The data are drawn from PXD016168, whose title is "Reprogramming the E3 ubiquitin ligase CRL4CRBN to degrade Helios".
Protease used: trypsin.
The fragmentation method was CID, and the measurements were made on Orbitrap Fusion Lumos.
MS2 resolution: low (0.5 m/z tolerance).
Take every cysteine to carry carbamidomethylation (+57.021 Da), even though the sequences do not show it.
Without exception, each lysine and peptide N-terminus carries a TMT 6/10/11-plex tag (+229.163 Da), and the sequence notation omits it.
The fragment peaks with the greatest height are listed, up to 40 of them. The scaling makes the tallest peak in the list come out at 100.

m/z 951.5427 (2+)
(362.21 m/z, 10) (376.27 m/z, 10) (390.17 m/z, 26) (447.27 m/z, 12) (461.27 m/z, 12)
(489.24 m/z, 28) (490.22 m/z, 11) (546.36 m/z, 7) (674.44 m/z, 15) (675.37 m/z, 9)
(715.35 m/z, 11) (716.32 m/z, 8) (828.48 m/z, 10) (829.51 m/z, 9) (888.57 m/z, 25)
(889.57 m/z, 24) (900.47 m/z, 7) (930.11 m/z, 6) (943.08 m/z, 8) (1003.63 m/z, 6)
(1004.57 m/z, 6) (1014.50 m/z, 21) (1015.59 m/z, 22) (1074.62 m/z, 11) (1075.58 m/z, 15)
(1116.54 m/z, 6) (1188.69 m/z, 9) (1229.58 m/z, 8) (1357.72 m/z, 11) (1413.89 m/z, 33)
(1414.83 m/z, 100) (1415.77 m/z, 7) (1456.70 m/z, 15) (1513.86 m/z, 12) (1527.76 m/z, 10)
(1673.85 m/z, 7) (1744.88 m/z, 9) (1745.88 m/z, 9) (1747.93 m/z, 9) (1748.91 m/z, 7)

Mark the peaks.
362.21,a1+
376.27,y1+
390.17,b1+
447.27,y2+
461.27,a2+
489.24,b2+
490.22,b2+ M+1
546.36,y3+
674.44,y5+
715.35,b4+
828.48,b5+
888.57,y7+
1003.63,y8+
1014.50,b7+
1074.62,y9+
1413.89,y12+

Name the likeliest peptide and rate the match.
CVPEIADTLGAVAK
Probability correct: 0.99

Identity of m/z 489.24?
m/z 489.24 represents b2+, namely the first 2 residues (CV), charge 1+.